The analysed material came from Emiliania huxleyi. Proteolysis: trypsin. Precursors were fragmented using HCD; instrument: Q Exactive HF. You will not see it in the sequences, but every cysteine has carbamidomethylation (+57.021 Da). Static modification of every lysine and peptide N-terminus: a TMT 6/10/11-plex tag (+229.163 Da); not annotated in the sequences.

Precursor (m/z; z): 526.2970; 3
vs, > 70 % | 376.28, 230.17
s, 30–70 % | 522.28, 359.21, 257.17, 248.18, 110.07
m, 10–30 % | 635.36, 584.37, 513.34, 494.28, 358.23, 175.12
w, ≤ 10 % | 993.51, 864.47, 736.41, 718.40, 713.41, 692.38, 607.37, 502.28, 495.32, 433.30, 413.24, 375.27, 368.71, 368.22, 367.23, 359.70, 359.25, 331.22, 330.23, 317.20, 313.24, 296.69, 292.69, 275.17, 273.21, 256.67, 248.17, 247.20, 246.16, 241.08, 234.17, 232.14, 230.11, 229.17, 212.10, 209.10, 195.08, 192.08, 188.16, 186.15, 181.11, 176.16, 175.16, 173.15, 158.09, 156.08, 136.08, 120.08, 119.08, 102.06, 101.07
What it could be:
  EYITQEAHK [secure, 99%]
Modifications: only the fixed ones | Mass error: +1.8 ppm | Bonds covered: 8 of 8 | Precursor neutral mass: 1575.869 Da
Interpreted peaks: 230.17 = whole tag | 376.28 = y1 | 522.28 = b2 | 110.07 = imm H | 257.17 = y2++ | 359.21 = b1 | 635.36 = b3 | 513.34 = y2 | 584.37 = y3 | 494.28 = a2 | 331.22 = a1 | 736.41 = b4 | 136.08 = imm Y | 607.37 = a3 | 718.40 = b4-H2O | 230.11 = TQ internal | 209.10 = AH internal | 102.06 = imm E | 864.47 = b5 | 101.07 = imm Q | 993.51 = b6 | 212.10 = TQ-H2O internal | 292.69 = y3++ | 495.32 = y2-H2O | 359.25 = y1-NH3 | 713.41 = y4 | 181.11 = AH-CO internal